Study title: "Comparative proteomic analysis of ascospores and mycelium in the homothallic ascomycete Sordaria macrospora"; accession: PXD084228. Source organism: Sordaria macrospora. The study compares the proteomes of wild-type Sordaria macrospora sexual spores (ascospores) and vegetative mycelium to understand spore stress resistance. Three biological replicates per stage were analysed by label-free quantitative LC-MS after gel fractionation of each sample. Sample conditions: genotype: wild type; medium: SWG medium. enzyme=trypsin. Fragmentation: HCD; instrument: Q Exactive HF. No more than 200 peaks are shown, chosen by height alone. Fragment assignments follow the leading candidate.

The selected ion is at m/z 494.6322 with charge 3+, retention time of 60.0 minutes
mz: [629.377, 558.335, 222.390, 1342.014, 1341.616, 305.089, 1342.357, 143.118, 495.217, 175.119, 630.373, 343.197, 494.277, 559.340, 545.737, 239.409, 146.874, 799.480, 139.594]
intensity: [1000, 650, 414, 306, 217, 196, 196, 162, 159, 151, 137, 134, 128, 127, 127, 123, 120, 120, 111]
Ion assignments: 175.119: y1, 343.197: b3, 558.335: y5, 559.340: y5 isotope, 629.377: y6, 799.480: y8
Top hit: QTLLQVGIAGVNLR
Match confidence: 90%
Molecular formula: C65H116N20O19; Theoretical neutral mass: 1480.8726 Da; Share of listed intensity explained: 48%; Bonds covered: 5 of 13; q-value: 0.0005; Species: Sordaria macrospora; Precursor neutral mass: 1480.875 Da; Order not fixed by the main ion series: Q1-L3, L4-V6, G7-I8, G10-L13